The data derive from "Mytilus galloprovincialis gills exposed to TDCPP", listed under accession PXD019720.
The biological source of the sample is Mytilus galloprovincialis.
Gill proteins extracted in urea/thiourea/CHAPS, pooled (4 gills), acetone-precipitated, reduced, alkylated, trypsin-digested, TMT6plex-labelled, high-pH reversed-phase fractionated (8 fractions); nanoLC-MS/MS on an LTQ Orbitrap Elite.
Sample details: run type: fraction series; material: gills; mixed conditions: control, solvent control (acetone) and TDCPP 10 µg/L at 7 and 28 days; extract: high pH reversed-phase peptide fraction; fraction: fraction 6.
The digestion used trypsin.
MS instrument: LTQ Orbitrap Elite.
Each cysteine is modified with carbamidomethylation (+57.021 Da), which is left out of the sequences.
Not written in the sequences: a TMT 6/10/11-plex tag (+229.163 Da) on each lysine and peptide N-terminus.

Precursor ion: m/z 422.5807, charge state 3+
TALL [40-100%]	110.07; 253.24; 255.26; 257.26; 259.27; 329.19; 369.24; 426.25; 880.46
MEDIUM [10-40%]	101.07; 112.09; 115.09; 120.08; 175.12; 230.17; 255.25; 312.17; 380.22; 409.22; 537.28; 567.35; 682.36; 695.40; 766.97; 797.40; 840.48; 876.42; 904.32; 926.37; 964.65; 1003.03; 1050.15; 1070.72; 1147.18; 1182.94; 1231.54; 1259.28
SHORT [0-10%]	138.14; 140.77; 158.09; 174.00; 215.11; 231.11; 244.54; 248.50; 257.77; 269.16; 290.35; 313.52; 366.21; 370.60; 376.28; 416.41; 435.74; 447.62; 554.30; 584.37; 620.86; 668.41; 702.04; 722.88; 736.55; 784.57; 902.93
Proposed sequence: RPTQQPPGR
Confidence in the match: 0.99
Runners-up: none
Elemental formula: C51[13C]4H93N18[15N]O15; Calculated monoisotopic mass: 1264.7203 Da; Neutral mass: 1264.720 Da; Residues the ladder does not order: P2-T3, P7-G8
Peak identities:
  101.07 immonium Q
  112.09 immonium R-NH3
  158.09 y1-NH3
  175.12 y1
  215.11 y2-NH3
  230.17 whole tag
  312.17 y3-NH3
  329.19 y3
  409.22 y4-NH3
  426.25 y4
  537.28 y5-NH3
  554.30 y5
  567.35 b3-NH3
  584.37 b3
  682.36 y6
  695.40 b4-NH3
  840.48 b5
  880.46 y8